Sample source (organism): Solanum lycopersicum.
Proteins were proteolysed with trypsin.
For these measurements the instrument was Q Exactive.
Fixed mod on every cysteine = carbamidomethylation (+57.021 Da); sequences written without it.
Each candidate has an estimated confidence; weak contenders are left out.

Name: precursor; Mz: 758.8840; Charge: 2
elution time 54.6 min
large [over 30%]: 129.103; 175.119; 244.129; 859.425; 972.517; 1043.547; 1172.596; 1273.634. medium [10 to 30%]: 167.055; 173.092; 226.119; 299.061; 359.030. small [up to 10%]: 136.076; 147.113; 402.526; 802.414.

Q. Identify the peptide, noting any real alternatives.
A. DKTEALGEVLNGDR
Reliability: 0.99

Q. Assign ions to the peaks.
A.
| m/z | ion |
|---|---|
| 175.12 | y1 |
| 226.12 | b2-H2O |
| 244.13 | b2 |
| 802.41 | y7 |
| 859.43 | y8 |
| 972.52 | y9 |
| 1043.55 | y10 |
| 1172.60 | y11 |
| 1273.63 | y12 |

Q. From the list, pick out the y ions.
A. y1, y7, y8, y9, y10, y11 and y12.

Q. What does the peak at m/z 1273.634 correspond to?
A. Peak m/z 1273.634 -> y12: the last 12 residues (TEALGEVLNGDR), charge 1+.

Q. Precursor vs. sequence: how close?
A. Error +0.4 ppm vs. calculated m/z 758.8837.